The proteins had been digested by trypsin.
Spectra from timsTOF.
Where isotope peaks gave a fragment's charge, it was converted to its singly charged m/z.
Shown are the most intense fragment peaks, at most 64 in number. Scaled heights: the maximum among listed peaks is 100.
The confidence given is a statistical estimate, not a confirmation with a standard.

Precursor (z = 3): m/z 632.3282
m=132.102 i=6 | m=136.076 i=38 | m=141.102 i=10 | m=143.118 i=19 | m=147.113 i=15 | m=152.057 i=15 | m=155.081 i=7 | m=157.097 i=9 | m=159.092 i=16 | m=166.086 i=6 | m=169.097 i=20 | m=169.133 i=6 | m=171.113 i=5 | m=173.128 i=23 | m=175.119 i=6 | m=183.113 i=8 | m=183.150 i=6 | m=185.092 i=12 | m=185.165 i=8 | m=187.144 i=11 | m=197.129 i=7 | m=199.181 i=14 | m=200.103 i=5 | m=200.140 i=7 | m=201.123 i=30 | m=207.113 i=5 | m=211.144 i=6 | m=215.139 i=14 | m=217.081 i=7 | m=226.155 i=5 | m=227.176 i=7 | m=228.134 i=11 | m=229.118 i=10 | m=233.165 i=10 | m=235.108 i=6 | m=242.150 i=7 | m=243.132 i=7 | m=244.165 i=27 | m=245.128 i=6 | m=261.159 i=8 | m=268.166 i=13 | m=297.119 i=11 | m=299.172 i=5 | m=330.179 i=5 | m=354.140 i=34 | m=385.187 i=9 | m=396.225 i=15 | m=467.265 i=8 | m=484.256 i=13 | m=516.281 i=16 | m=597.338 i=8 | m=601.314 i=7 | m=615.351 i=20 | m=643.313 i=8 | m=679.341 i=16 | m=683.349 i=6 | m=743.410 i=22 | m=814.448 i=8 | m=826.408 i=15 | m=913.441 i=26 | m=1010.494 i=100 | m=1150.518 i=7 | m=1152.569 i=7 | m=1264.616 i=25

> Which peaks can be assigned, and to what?
* 141.102 = int PA-28
* 143.118 = int AV-28
* 147.113 = y1
* 157.097 = int PS-28
* 169.097 = int PA
* 171.113 = int AV
* 173.128 = a2
* 183.113 = b2-18
* 185.092 = int PS
* 200.103 = int QA
* 200.140 = int VQ-28
* 201.123 = b2
* 207.113 = int SF-28
* 226.155 = y2-18
* 228.134 = int VQ
* 235.108 = int SF
* 244.165 = y2
* 245.128 = int FP
* 268.166 = int PAV
* 299.172 = int AVQ
* 330.179 = b3-18
* 396.225 = int PAVQ
* 467.265 = int PAVQA
* 516.281 = b5
* 597.338 = b6-18
* 615.351 = b6
* 679.341 = y6
* 743.410 = b7
* 814.448 = b8
* 826.408 = y7
* 913.441 = y8
* 1010.494 = y9
* 1152.569 = y11

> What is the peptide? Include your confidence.
ISFPAVQAAPSFSNSFPK (99%)

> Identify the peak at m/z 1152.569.
mz=1152.569; ion=y11; description=the last 11 residues (AAPSFSNSFPK), charge 1+

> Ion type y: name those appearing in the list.
y1, y2, y6, y7, y8, y9 and y11.

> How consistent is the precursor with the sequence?
The calculated m/z comes out at 632.3281, for an error of +0.1 ppm.